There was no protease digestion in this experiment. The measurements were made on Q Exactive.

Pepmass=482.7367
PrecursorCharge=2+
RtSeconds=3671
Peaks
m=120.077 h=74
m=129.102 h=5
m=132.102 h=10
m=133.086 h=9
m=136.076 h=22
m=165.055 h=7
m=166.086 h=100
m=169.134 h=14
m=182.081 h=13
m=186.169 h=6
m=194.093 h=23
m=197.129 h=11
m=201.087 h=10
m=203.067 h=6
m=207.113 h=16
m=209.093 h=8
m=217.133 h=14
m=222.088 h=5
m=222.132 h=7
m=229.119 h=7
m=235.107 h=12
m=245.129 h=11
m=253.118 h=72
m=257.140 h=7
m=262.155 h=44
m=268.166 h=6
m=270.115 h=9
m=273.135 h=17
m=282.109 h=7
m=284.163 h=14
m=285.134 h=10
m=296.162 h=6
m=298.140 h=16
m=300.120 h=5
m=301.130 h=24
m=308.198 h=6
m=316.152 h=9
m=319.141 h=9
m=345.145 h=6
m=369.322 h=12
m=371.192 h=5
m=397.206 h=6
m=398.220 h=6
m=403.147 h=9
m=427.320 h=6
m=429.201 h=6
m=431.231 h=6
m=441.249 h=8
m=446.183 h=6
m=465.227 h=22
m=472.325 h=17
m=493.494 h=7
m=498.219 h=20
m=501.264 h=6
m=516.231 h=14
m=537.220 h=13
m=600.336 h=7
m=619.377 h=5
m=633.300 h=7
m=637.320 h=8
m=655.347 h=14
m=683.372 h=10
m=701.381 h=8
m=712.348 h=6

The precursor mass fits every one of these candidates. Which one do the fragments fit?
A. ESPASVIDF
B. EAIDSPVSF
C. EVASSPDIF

B. Count of matched b and y ions: 1 for A, 6 for B and 2 for C.

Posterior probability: 99%
Ion assignments: 166.086 (y(1)); 201.087 (b(2)); 235.107 (y(2)-H2O); 253.118 (y(2)); 282.109 (DSP-H2O internal); 284.163 (SPV internal); 296.162 (b(3)-H2O); 298.140 (IDS-H2O internal); 300.120 (DSP internal); 316.152 (IDS internal); 371.192 (SPVS internal); 429.201 (b(4)); 431.231 (y(4)-H2O); 498.219 (b(5)-H2O); 516.231 (b(5)); 712.348 (b(7))